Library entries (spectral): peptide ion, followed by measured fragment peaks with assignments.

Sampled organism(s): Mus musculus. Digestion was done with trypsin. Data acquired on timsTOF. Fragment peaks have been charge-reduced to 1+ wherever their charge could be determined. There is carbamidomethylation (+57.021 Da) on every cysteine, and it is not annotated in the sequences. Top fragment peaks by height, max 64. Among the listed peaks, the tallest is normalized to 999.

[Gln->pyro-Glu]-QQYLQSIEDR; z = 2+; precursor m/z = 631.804
91.05 21
101.07 84 immonium Q
102.06 51 immonium E
110.07 102
120.08 205
129.07 68
129.10 146
130.07 22
130.09 46
133.04 21
136.08 999 immonium Y
141.10 27
143.12 144
147.11 78
152.06 33
158.09 28 y1-NH3
159.09 63
169.13 23
171.11 30
173.13 52 int(SI-CO)
175.12 288 y1
183.15 27
185.09 22
185.16 37
186.12 32
187.14 65
197.13 56
199.07 27
199.11 24
199.18 46
201.12 51 int(SI)
211.14 21
212.10 52 a2
213.09 24
213.16 23
215.14 39 int(IE-CO)
216.10 28 int(QS)
227.18 30
240.10 265 b2
242.15 46 int(LQ)
243.13 23 int(IE)
249.16 112 int(YL-CO)
273.12 30 y2-NH3
277.15 47 int(YL)
290.15 121 y2
365.18 31 y6-H2O++
375.17 169 a3
403.16 508 b3
419.19 142 y3
488.25 30 a4
516.25 53 b4
532.27 88 y4
601.29 24 y5-H2O
619.30 537 y5
712.32 29
729.35 72 y6-H2O
730.34 173 y6-NH3
747.36 379 y6
825.41 24
860.45 133 y7
894.40 24
940.50 30
1023.51 44 y8
1262.62 316
P(correct): 0.99

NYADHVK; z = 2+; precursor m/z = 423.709
63.80 31
63.80 450
70.03 51
70.07 231
72.08 157 immonium V
74.06 148
84.05 95
84.08 999 immonium K-NH3
86.10 604
87.06 159 a1
88.04 320 immonium D
96.08 32
101.07 59
102.06 32
110.07 235 immonium H
120.08 66
129.10 483 y1-H2O
130.09 237 y1-NH3
136.08 393 immonium Y
141.07 26
141.10 247
143.08 63
146.06 58
147.11 300 y1
156.08 27
157.10 91
157.13 509
159.08 255
173.13 49
175.12 21
185.13 101
186.12 34
187.07 183
191.08 30
201.09 23
205.10 35
218.15 26
228.66 105
233.09 94
237.14 37
246.18 74 y2
250.12 406 a2
272.13 22
275.21 64
278.11 24 b2
301.19 23
306.12 27
309.01 49
315.20 88
324.13 146 int(ADH)
330.21 31
360.20 51
383.24 57 y3
385.68 58
393.19 28
400.26 36
418.27 111
498.27 52 y4
558.32 121
569.31 195 y5
588.37 30
659.41 38
660.38 112
742.35 26
P(correct): 0.95

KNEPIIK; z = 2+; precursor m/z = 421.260
60.05 21
63.86 277
63.87 30
70.07 275 immonium P
72.08 438
74.06 140
84.05 96 immonium E-H2O
84.08 999 immonium K-NH3
86.10 773 immonium L/I
89.07 102
101.07 64
101.11 48 a1
102.06 60 immonium E
110.07 235
115.09 16
120.08 45
126.06 16
129.10 695 y1-H2O
130.09 326 y1-NH3
131.08 82
136.08 42
143.12 57
147.11 419 y1
157.13 53
159.08 150
166.06 18
173.13 113
175.12 51
179.05 16
183.08 41
183.15 24
186.12 22
189.09 16
197.13 21
200.10 18
201.12 21
209.10 53
211.14 71
226.12 42 b2-NH3
242.19 20 y2-H2O
244.09 18
251.15 19
258.15 24
260.20 116 y2
292.66 69
307.01 488
324.23 47 int(PII)
337.15 22
341.15 29 int(NEP)
354.18 18 b3-H2O
355.16 22 b3-NH3
369.23 16
372.19 24 b3
412.26 39 precursor-H2O++
412.75 70 precursor-NH3++
456.21 44
469.24 19 b4
470.33 126 y4
487.25 51
565.29 55 b5-NH3
582.33 61 b5
584.31 153
713.42 78 y6
778.48 48
P(correct): 0.98